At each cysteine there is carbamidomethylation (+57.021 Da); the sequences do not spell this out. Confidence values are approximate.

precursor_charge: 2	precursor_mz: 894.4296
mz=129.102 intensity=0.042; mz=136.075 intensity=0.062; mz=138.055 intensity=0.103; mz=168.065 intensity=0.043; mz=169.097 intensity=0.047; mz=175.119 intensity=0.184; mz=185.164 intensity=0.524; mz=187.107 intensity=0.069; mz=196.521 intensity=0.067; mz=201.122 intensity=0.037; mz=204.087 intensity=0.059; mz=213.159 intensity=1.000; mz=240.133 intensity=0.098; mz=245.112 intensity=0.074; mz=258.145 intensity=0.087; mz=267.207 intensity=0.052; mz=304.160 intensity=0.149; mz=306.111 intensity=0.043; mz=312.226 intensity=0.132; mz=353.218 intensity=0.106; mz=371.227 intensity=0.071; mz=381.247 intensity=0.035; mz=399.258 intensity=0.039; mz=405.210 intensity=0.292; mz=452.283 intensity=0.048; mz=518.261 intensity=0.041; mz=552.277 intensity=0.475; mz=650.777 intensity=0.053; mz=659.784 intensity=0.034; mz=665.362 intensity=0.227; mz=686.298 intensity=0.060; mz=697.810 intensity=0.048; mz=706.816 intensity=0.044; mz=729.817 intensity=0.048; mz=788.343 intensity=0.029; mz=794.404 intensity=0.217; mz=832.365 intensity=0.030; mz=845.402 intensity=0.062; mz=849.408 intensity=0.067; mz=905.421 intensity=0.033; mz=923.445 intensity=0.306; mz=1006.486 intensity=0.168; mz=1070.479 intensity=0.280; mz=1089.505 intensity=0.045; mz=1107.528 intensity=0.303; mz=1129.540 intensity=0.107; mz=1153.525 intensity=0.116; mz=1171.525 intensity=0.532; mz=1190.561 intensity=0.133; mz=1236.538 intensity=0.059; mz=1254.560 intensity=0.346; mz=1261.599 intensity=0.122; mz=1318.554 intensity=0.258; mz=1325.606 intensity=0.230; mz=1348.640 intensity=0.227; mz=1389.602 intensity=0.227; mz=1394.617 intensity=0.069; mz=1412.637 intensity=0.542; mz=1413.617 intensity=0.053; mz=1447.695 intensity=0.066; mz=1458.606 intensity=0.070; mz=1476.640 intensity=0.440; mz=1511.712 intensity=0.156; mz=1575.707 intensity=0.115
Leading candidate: VLVSAM[Oxidation]TM[Oxidation]EEIFTER (0.99)
Chemical formula: C76H126N18O27S2; Matched intensity: 80%; Bond coverage: 13 of 14; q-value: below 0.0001; Measured neutral mass: 1786.845 Da; Order taken from the database: V1-L2
Fragment assignments: VS-H2O internal at 169.097 | y1 at 175.119 | a2 at 185.164 | VS internal at 187.107 | b2 at 213.159 | VSA-H2O internal at 240.133 | VSA internal at 258.145 | y2 at 304.160 | SAM[Oxidation] internal at 306.111 | b3 at 312.226 | LVSA internal at 371.227 | b4-H2O at 381.247 | b4 at 399.258 | y3 at 405.210 | b5-H2O at 452.283 | y4 at 552.277 | y10-H2O++ at 650.777 | y10++ at 659.784 | y5 at 665.362 | y11-H2O++ at 686.298 | y12-H2O++ at 729.817 | y13++ at 788.343 | y6 at 794.404 | y7 at 923.445 | y8-CH4SO at 1006.486 | y8 at 1070.479 | y9-CH4SO at 1107.528 | y9-H2O at 1153.525 | y9 at 1171.525 | y10-CH4SO at 1254.560 | y10 at 1318.554 | y11-CH4SO at 1325.606 | y11 at 1389.602 | y12-CH4SO at 1412.637 | y12-H2O at 1458.606 | y12 at 1476.640 | y13 at 1575.707

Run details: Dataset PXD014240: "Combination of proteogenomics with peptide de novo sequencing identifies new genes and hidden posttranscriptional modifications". Sample: Sordaria macrospora. The sample: strain: R19027 (wild type); genotype: wild type; genome: PRJNA391581; material: mycelium; time: 7 days; medium: BMM liquid medium; method: trypsin digestion, pH 8. Digestion: trypsin.